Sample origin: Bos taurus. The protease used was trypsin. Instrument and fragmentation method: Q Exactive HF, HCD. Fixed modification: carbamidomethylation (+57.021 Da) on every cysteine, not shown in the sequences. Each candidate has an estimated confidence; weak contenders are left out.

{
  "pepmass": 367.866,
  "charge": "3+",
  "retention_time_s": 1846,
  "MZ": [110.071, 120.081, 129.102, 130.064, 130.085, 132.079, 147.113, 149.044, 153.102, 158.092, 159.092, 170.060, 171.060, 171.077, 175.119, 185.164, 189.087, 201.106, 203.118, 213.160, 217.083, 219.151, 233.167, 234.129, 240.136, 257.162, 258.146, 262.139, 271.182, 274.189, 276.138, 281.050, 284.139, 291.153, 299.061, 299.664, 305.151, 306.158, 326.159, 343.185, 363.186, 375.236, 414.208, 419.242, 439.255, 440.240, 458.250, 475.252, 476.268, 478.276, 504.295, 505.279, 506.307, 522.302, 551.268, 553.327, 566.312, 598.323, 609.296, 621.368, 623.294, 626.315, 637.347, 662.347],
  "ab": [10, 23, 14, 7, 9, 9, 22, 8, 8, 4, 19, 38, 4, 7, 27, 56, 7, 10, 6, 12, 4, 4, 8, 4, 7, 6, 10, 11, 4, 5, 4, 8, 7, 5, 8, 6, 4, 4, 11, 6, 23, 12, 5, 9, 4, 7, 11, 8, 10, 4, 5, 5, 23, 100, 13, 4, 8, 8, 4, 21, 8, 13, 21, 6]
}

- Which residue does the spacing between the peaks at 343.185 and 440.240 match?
  The gap equals 97.055 and corresponds to proline (P), which has a residue mass of 97.053.

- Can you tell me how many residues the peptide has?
  It has 8 residues.

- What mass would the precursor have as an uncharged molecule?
  Evaluating 3 × (m/z − 1.00728) gives 1100.576 Da.

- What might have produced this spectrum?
  1. WRPWISEK, 99%

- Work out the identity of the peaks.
  - 129.102: y1-H2O
- 130.085: y1-NH3
- 147.113: y1
- 159.092: W immonium
- 258.146: y2-H2O
- 305.151: b4-NH3^2
- 326.159: b2-NH3
- 343.185: b2
- 363.186: y3
- 440.240: b3
- 458.250: y7^2
- 476.268: y4
- 598.323: a4
- 609.296: b4-NH3
- 626.315: b4
- 662.347: y5